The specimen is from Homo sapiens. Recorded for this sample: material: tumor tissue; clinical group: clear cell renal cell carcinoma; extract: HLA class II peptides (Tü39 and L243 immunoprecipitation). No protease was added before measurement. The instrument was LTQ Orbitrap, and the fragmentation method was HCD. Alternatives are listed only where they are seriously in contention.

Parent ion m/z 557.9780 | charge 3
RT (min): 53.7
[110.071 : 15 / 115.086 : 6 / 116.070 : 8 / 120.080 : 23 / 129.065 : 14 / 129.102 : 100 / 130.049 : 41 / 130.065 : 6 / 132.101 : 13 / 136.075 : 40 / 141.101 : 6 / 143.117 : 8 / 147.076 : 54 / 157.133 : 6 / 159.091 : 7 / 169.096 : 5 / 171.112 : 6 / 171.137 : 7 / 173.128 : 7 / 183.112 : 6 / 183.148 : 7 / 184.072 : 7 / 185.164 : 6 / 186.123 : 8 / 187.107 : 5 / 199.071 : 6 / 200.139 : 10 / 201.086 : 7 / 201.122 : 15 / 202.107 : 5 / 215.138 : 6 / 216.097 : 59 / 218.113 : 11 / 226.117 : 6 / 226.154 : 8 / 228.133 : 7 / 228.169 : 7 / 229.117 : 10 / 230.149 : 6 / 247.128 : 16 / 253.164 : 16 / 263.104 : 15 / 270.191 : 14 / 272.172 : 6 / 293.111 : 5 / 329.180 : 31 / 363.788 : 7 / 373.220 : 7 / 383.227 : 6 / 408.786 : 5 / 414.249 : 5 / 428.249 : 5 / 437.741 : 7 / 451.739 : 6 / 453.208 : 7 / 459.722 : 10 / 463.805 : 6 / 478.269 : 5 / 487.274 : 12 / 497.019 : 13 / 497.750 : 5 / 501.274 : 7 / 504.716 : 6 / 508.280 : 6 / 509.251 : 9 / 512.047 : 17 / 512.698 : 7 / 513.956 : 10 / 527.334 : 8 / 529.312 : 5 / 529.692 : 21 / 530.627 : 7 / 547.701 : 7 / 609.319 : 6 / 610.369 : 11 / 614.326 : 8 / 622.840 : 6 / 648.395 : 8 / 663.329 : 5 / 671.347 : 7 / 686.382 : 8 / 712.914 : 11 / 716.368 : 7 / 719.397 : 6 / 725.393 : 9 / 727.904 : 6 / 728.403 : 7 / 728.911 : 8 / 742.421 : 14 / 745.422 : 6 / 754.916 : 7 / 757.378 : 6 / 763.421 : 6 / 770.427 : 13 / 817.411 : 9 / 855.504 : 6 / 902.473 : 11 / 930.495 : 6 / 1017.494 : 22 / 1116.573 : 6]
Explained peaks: y(1)-H2O at 129.065, y(1)-NH3 at 130.049, y(1) at 147.076, immonium W at 159.091, b(2)-NH3 at 199.071, y(2)-NH3 at 201.086, b(2) at 216.097, y(2) at 218.113, b(3) at 329.180, int(VKW) at 414.249, b(4) at 428.249, int(IVKW) at 527.334, int(KWIT) at 529.312, y(10)-NH3(2+) at 614.326, y(10)(2+) at 622.840, y(6) at 716.368, b(12)-NH3(2+) at 719.397, b(6)-NH3 at 725.393, b(12)(2+) at 727.904, b(12)(2+) M+1 at 728.403, y(12)(2+) at 728.911, b(6) at 742.421, b(13)-NH3(2+) at 754.916, b(13)(2+) at 763.421, y(7) at 817.411, b(7) at 855.504, y(8) at 930.495, y(9) at 1116.573
Candidates:
#1 TNIVKWITKQQNAQ 0.99
Modified residues: none
Error: +1.1 ppm
Intensity explained: 33%
Bond coverage: 9 of 13
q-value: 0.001
Taxon: Homo sapiens